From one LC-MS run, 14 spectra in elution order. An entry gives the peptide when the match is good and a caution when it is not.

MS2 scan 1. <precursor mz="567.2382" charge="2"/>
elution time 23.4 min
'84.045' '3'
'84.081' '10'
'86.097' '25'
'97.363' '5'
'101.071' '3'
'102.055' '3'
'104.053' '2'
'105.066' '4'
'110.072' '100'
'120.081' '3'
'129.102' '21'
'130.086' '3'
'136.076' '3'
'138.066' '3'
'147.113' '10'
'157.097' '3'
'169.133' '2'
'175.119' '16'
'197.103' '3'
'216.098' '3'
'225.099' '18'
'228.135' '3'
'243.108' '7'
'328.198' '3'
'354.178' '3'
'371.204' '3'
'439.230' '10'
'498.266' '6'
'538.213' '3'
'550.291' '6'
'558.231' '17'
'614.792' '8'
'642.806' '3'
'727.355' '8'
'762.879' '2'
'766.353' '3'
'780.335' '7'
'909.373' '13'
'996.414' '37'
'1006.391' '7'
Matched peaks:
175.119 y1 +R
538.213 y4 +CME
780.335 y6 +LE
909.373 y7 +E
996.414 y8 +S
225.099 b2 +HS
197.103 a2
558.231 prec-H2O++
84.045 imm. E-H2O
86.097 imm. L/I
102.055 imm. E
104.053 imm. M
110.072 imm. H
Plausible peptides:
#1 HSELECMER [90%]

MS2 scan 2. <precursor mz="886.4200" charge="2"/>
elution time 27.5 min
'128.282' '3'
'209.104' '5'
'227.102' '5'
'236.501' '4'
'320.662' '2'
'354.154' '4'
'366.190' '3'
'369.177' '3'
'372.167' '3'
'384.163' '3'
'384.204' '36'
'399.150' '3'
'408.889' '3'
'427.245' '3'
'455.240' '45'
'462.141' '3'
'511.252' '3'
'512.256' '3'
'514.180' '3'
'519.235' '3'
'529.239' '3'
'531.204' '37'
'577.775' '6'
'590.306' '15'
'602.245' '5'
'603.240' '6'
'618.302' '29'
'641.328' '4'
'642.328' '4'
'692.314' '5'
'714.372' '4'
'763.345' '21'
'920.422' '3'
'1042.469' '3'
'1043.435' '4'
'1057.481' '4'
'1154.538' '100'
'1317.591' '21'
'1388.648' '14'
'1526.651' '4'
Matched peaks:
692.314 y7
920.422 y9 +EV
1057.481 y10 +H
529.239 y10++
1154.538 y11 +P
577.775 y11++
1317.591 y12 +Y
1388.648 y13 +A
763.345 y14++ +H
384.204 b3 +VFH
455.240 b4 +A
618.302 b5 +Y
366.190 b3-H2O
427.245 a4
590.306 a5
209.104 HA internal
372.167 HAY internal
519.235 FHAY internal
Plausible peptides:
#1 VFHAYPHEVSGGMGQR [90%]
Elemental formula: C78H114N24O22S | Monoisotopic mass: 1770.8260 Da | Bonds covered: 7 of 15

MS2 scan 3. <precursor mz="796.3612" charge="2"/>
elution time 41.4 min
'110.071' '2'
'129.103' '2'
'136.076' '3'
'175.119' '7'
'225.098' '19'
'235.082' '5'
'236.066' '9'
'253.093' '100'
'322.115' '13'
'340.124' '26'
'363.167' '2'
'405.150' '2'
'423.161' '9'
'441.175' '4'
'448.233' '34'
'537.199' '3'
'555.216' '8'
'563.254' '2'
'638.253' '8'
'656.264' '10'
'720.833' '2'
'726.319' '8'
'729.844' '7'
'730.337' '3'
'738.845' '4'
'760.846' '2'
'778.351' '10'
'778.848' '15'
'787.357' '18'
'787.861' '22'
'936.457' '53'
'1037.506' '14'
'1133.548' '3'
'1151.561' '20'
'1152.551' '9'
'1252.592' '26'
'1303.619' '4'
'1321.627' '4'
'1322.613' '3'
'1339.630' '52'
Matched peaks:
175.119 y1 +R
448.233 y4 +GIC
563.254 y5 +D
726.319 y6 +Y
936.457 y8 +PI
1037.506 y9 +T
1151.561 y10 +N
1252.592 y11 +T
1339.630 y12 +S
738.845 y13++ +H
253.093 b2 +DH
340.124 b3 +S
441.175 b4 +T
555.216 b5 +N
656.264 b6 +T
1133.548 y10-H2O
1321.627 y12-H2O
1322.613 y12-NH3
729.844 y13-H2O++
730.337 y13-NH3++
235.082 b2-H2O
322.115 b3-H2O
423.161 b4-H2O
537.199 b5-H2O
638.253 b6-H2O
225.098 a2
787.357 prec-H2O++
787.861 prec-NH3++
110.071 imm. H
136.076 imm. Y
Plausible peptides:
#1 DHSTNTPIYDGICR [90%]

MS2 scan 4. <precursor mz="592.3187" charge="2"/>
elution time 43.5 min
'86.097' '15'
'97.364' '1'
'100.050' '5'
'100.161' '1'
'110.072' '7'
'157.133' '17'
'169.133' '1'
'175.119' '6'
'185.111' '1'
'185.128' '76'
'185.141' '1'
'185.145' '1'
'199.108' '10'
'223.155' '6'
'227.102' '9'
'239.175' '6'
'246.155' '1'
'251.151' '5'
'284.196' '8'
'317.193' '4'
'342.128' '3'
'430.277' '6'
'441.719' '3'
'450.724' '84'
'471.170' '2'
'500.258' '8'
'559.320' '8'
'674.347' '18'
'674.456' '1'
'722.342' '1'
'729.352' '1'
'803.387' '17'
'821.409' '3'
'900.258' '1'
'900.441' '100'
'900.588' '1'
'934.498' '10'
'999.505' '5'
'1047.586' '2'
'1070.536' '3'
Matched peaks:
175.119 y1 +R
246.155 y2 +A
317.193 y3 +A
430.277 y4 +L
559.320 y5 +E
674.347 y6 +D
803.387 y7 +E
900.441 y8 +P
450.724 y8++
999.505 y9 +V
500.258 y9++
185.128 b2 +LA
284.196 b3 +V
441.719 y8-H2O++
157.133 a2
199.108 PE-CO internal
227.102 PE internal
342.128 PED internal
471.170 PEDE internal
86.097 imm. L/I
Plausible peptides:
#1 LAVPEDELAAR [99%]
Elemental formula: C51H86N14O18 | Monoisotopic mass: 1182.6245 Da | Bonds covered: 9 of 10

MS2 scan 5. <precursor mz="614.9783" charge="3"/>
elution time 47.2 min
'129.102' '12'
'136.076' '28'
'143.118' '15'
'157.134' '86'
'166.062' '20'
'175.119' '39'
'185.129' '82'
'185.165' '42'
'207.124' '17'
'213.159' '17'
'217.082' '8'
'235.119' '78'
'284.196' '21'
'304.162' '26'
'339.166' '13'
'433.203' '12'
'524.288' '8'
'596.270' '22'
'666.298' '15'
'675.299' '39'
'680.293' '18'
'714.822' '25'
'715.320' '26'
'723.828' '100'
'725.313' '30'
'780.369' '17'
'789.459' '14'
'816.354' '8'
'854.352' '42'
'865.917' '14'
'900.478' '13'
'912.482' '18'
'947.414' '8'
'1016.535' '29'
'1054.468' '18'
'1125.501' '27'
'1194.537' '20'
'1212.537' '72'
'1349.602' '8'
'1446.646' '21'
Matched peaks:
175.119 y1 +R
304.162 y2 +E
433.203 y3 +E
596.270 y4 +Y
725.313 y5 +E
854.352 y6 +E
1054.468 y8 +TV
1125.501 y9 +A
1212.537 y10 +S
1349.602 y11 +H
675.299 y11++
1446.646 y12 +P
723.828 y12++
780.369 y13++ +I
185.129 b2 +LA
284.196 b3 +V
789.459 b8
1194.537 y10-H2O
666.298 y11-H2O++
714.822 y12-H2O++
715.320 y12-NH3++
157.134 a2
185.165 VI-CO internal
207.124 PH-CO internal
213.159 VI internal
235.119 PH internal
136.076 imm. Y
Plausible peptides:
#1 LAVIPHSATVEEYEER [99%]
Elemental formula: C81H127N21O28 | Monoisotopic mass: 1841.9159 Da | Bonds covered: 13 of 15

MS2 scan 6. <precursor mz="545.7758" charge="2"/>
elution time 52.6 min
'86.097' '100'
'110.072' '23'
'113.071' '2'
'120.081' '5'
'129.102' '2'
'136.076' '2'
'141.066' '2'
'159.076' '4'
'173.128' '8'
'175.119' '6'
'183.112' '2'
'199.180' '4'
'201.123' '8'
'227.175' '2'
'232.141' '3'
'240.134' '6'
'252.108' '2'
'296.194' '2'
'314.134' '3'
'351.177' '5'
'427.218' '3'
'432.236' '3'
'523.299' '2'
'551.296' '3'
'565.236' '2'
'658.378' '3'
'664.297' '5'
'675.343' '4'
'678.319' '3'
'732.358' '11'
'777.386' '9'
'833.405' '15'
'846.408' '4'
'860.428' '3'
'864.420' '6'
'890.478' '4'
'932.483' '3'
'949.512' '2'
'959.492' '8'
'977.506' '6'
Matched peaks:
175.119 y1 +R
432.236 y3 +AW
675.343 y5 +GW
732.358 y6 +G
833.405 y7 +T
159.076 b2 +GT
141.066 b2-H2O
240.134 b3-H2O
Plausible peptides:
#1 GTVTGGWAWR [99%]
Elemental formula: C50H71N15O13 | Monoisotopic mass: 1089.5356 Da | Bonds covered: 6 of 9

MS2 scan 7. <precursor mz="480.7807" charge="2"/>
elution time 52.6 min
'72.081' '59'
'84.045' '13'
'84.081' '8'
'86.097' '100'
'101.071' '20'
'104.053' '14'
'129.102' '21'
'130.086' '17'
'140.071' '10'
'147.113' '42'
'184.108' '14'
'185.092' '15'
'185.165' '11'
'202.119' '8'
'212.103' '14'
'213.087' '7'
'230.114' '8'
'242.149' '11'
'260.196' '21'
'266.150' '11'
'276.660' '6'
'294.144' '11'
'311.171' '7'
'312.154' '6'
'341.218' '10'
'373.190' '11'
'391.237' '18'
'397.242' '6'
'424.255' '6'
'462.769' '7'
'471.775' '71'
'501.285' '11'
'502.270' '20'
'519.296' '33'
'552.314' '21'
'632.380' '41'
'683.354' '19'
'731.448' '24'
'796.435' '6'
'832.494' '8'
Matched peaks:
147.113 y1 +K
260.196 y2 +L
391.237 y3 +M
519.296 y4 +Q
632.380 y5 +I
731.448 y6 +V
832.494 y7 +T
230.114 b2 +QT
129.102 y1-H2O
130.086 y1-NH3
501.285 y4-H2O
502.270 y4-NH3
212.103 b2-H2O
213.087 b2-NH3
311.171 b3-H2O
312.154 b3-NH3
424.255 b4-H2O
552.314 b5-H2O
683.354 b6-H2O
796.435 b7-H2O
101.071 a1
202.119 a2
471.775 prec-H2O++
242.149 IQ internal
341.218 VIQ internal
373.190 IQM internal
72.081 imm. V
84.045 imm. Q-NH3
84.081 imm. K-NH3
86.097 imm. L/I
104.053 imm. M
Plausible peptides:
#1 QTVIQMLK [99%]
Elemental formula: C42H77N11O12S | Monoisotopic mass: 959.5474 Da | Bonds covered: 7 of 7

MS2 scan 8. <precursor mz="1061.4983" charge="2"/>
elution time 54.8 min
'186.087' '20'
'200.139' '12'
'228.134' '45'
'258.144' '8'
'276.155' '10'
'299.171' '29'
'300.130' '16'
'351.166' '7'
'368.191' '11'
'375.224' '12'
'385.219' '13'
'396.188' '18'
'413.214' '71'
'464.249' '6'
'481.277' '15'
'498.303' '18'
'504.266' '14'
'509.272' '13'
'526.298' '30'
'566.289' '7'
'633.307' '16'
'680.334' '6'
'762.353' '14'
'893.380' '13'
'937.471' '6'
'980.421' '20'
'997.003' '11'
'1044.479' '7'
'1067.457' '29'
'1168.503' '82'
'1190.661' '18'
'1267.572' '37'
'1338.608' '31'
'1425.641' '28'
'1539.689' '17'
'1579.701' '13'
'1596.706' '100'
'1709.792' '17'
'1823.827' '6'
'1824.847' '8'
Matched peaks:
276.155 y2 +EK
375.224 y3 +V
504.266 y4 +E
633.307 y5 +E
762.353 y6 +E
980.421 y8 +SM
1067.457 y9 +S
1168.503 y10 +T
1267.572 y11 +V
1338.608 y12 +A
1425.641 y13 +S
1539.689 y14 +N
1596.706 y15 +G
1709.792 y16 +I
1823.827 y17 +N
228.134 b2 +IN
299.171 b3 +A
413.214 b4 +N
526.298 b5 +I
258.144 y2-H2O
396.188 b4-NH3
509.272 b5-NH3
566.289 b6-NH3
680.334 b7-NH3
937.471 b10-NH3
200.139 a2
385.219 a4
498.303 a5
186.087 NA internal
300.130 NAN internal
Plausible peptides:
#1 INANIGNSAVTSSMEEEVEK [99%]
Elemental formula: C86H144N24O36S | Monoisotopic mass: 2120.9896 Da | Bonds covered: 16 of 19

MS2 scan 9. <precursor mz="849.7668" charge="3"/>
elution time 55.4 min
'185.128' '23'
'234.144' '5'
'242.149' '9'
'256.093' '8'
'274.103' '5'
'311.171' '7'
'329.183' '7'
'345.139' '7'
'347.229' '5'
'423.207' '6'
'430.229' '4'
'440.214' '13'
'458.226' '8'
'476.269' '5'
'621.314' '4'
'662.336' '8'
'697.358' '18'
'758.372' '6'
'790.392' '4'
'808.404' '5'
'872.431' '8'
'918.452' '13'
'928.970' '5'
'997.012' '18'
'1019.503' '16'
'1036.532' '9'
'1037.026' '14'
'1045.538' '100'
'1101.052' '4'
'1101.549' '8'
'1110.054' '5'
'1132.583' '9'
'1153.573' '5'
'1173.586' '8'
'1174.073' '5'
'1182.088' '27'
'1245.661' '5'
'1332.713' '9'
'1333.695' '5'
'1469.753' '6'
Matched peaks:
234.144 y2 +SK
347.229 y3 +L
476.269 y4 +E
662.336 y6 +GE
790.392 y7 +Q
918.452 y9 +GA
1019.503 y10 +T
1132.583 y11 +L
1245.661 y12 +L
1332.713 y13 +S
1469.753 y14 +H
997.012 y19++
1045.538 y20++ +P
1110.054 y21++ +E
1153.573 y22++ +S
1182.088 y23++ +G
185.128 b2 +AL
242.149 b3 +G
329.183 b4 +S
458.226 b5 +E
1101.052 b22++
1037.026 y20-NH3++
1101.549 y21-NH3++
1173.586 y23-NH3++
311.171 b4-H2O
440.214 b5-H2O
430.229 a5
256.093 GSE-H2O internal
274.103 GSE internal
621.314 PPAFAH internal
Plausible peptides:
#1 ALGSEPPAFAHHSLLTGAQGEELSK [99%]
Elemental formula: C112H175N31O37 | Monoisotopic mass: 2546.2765 Da | Bonds covered: 16 of 24

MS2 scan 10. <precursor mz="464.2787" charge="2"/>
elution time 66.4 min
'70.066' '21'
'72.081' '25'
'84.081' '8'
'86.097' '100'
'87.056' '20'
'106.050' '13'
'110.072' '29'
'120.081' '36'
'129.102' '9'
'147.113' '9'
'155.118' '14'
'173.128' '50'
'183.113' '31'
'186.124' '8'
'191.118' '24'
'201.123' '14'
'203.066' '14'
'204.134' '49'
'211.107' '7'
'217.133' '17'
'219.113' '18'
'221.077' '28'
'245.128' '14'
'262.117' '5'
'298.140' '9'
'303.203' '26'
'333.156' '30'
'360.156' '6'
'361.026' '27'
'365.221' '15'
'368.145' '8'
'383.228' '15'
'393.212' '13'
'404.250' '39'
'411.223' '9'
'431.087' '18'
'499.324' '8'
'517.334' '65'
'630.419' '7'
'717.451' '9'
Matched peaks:
147.113 y1 +K
204.134 y2 +G
303.203 y3 +V
404.250 y4 +T
517.334 y5 +L
630.419 y6 +I
717.451 y7 +S
211.107 b2 +[-17.0265]-QV
298.140 b3 +S
411.223 b4 +I
129.102 y1-H2O
186.124 y2-H2O
499.324 y5-H2O
393.212 b4-H2O
183.113 a2
383.228 a4
173.128 SI-CO internal
201.123 SI internal
72.081 imm. V
84.081 imm. K-NH3
86.097 imm. L/I
Plausible peptides:
#1 [-17.0265]-QVSILTVGK [99%]
Elemental formula: C42H74N10O13 | Monoisotopic mass: 926.5437 Da | Bonds covered: 7 of 8

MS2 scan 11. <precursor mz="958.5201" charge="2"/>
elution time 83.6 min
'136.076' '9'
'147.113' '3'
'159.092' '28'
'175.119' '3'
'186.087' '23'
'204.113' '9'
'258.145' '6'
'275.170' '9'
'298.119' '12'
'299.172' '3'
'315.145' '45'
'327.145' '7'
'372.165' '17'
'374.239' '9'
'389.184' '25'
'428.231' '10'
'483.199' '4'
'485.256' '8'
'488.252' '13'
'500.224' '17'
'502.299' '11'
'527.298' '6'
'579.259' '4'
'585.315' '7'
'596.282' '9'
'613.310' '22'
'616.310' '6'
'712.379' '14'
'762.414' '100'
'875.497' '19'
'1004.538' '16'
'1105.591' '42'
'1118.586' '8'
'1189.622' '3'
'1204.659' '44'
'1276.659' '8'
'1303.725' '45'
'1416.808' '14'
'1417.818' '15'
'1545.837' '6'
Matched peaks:
147.113 y1 +K
275.170 y2 +Q
374.239 y3 +V
502.299 y4 +Q
762.414 y6 +PY
875.497 y7 +I
1004.538 y8 +E
1105.591 y9 +T
1204.659 y10 +V
1303.725 y11 +V
1416.808 y12 +I
186.087 b2 +GQ
372.165 b3 +W
500.224 b4 +Q
613.310 b5 +I
712.379 b6 +V
258.145 y2-NH3
483.199 b4-NH3
596.282 b5-NH3
585.315 a5
315.145 QW internal
389.184 PYQ internal
428.231 WQI internal
488.252 PYQV internal
527.298 WQIV internal
616.310 PYQVQ internal
136.076 imm. Y
159.092 imm. W
1417.818 y12 M+1
Plausible peptides:
#1 GQWQIVVTEIPYQVQK [99%]
Elemental formula: C89H138N22O25 | Monoisotopic mass: 1915.0203 Da | Bonds covered: 13 of 15

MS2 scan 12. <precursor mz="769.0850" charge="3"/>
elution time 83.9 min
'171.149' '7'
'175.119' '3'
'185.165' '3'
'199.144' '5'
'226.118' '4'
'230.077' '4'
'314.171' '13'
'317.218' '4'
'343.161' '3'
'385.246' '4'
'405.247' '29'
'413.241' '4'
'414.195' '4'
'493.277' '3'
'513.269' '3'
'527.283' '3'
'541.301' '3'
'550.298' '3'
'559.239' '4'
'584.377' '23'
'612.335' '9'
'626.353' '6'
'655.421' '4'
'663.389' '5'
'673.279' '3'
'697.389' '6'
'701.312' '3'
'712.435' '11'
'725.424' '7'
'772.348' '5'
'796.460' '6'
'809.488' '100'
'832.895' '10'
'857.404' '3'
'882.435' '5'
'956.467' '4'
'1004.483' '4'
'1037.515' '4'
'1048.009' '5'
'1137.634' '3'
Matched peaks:
317.218 y3 +GIK
584.377 y6 +PGI
655.421 y7 +A
712.435 y8 +G
809.488 y9 +P
405.247 y9++
1137.634 y12 +DNV
199.144 b2 +VV
314.171 b3 +D
413.241 b4 +V
541.301 b5 +Q
612.335 b6 +A
725.424 b7 +L
796.460 b8 +A
1037.515 b11-H2O
171.149 a2
385.246 a4
226.118 PGA internal
230.077 DN internal
343.161 DVQ internal
414.195 DVQA internal
493.277 PGAPGI internal
Plausible peptides:
#1 VVDVQALAGDSIDNVPGAPGIGIK [99%]
Elemental formula: C101H169N27O34 | Monoisotopic mass: 2304.2325 Da | Bonds covered: 13 of 23

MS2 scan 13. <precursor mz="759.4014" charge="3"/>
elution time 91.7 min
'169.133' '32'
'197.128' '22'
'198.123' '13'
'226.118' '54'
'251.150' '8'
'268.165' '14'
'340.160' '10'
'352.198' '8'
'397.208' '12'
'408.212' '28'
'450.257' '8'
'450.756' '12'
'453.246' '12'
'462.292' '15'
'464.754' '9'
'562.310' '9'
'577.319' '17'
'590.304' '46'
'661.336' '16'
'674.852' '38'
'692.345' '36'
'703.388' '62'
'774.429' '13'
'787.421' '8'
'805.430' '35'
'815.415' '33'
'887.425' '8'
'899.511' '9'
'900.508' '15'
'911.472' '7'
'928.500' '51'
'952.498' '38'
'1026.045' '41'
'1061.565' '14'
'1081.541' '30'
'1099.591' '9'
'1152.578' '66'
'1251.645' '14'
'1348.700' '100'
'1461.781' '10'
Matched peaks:
462.292 y4
577.319 y5 +D
692.345 y6 +D
805.430 y7 +L
952.498 y8 +F
1081.541 y9 +E
1152.578 y10 +A
1251.645 y11 +V
1348.700 y12 +P
674.852 y12++
1461.781 y13 +I
1026.045 y18++
1061.565 y19++ +A
226.118 b3 +GPA
815.415 b8
408.212 b8++
928.500 b9 +I
464.754 b9++
787.421 y7-H2O
661.336 b7-NH3
911.472 b9-NH3
198.123 a3
900.508 a9
169.133 PV-CO internal
197.128 PV internal
251.150 LH internal
268.165 PVA internal
340.160 PQN internal
397.208 PVAE internal
453.246 PQNL internal
590.304 PQNLH internal
703.388 PQNLHI internal
Plausible peptides:
#1 GPAPQNLHIPVAEFLDDTTIK [99%]
Elemental formula: C103H162N26O32 | Monoisotopic mass: 2275.1848 Da | Bonds covered: 12 of 20

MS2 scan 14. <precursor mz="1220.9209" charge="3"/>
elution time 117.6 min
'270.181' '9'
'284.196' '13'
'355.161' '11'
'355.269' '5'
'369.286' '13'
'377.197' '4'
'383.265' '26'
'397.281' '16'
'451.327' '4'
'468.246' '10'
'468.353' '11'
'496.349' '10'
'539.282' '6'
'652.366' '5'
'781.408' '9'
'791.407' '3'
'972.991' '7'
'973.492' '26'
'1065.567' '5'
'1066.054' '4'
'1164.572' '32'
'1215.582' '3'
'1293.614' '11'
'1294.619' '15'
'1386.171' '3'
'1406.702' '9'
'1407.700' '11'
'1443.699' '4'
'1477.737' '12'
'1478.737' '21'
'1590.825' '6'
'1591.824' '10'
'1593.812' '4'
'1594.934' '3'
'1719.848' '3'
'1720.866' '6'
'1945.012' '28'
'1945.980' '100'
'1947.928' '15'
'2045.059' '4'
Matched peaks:
1386.171 y27++
Plausible peptides:
#1 FDAAASDVLDVEGVEIESLAAAEAAADHWAAGLYGR [60%]

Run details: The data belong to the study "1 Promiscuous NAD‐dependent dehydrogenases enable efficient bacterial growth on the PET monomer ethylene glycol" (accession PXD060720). Organism(s): Paracoccus denitrificans SD1. The study asks which enzymes let Paracoccus denitrificans grow on the PET monomer ethylene glycol. Label-free whole-cell proteomics compared cells grown on ethylene glycol with cells grown on glyoxylate, and also profiled laboratory-evolved strains grown on ethylene glycol. Cell pellets lysed in detergent with heat and sonication, reduced (TCEP), alkylated (iodoacetamide), SP3 cleanup and tryptic digest, C18 desalting; nanoLC C18 reversed-phase, Orbitrap, data-independent acquisition. Sample details: material: cells. Digest: trypsin. Recorded with HCD fragmentation (instrument: Orbitrap Exploris 480).